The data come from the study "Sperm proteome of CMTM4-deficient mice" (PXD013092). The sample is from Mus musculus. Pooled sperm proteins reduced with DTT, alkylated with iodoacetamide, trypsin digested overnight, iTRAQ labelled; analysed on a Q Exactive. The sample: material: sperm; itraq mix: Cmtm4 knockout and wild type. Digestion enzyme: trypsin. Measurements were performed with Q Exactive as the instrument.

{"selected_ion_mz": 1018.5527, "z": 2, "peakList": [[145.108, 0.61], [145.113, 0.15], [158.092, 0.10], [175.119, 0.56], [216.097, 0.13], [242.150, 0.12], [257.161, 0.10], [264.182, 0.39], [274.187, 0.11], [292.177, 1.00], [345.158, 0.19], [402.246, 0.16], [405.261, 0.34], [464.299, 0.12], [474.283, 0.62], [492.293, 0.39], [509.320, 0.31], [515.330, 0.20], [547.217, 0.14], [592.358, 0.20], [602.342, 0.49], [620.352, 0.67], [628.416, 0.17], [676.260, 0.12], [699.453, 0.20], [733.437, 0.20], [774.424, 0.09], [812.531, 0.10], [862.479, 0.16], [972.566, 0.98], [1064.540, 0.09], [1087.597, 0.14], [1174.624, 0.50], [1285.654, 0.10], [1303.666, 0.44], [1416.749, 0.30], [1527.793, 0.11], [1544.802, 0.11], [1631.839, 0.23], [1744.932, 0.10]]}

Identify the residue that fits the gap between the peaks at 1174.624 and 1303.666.
The interval measures 129.042 and matches glutamate (E), residue mass 129.043.

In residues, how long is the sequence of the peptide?
16 residues long.

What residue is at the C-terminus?
Arginine (R)

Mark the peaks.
{"y1 +R": 175.12, "y2 +V": 274.19, "y3 +Q": 402.25, "y4 +L": 515.33, "y5 +L": 628.42, "y6 +A": 699.45, "y7 +L": 812.53, "y8 +C(cam)": 972.57, "y9 +D": 1087.60, "y10 +S": 1174.62, "y11 +E": 1303.67, "y12 +I": 1416.75, "y13 +Q": 1544.80, "y14 +S": 1631.84, "y15 +L": 1744.93, "b1 +(itraq4)-F": 292.18, "b2 +L": 405.26, "b3 +S": 492.29, "b4 +Q": 620.35, "b5 +I": 733.44, "b6 +E": 862.48, "b8 +SD": 1064.54, "y1-NH3": 158.09, "y2-NH3": 257.16, "y11-H2O": 1285.65, "y13-NH3": 1527.79, "b3-H2O": 474.28, "b4-H2O": 602.34, "a1": 264.18, "a3": 464.30, "a4": 592.36, "int SQ": 216.10, "int QI": 242.15, "int C(cam)LA": 345.16, "tag ion": 145.11}

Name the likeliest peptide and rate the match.
(itraq4)-FLSQIESDC(cam)LALLQVR (99%)

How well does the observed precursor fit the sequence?
The calculated value is m/z 1018.5520, and the resulting error is +0.7 ppm.

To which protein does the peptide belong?
Hexokinase-2 (Hk2, O08528), residues 786 to 801.

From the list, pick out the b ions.
b1, b2, b3, b4, b5, b6 and b8.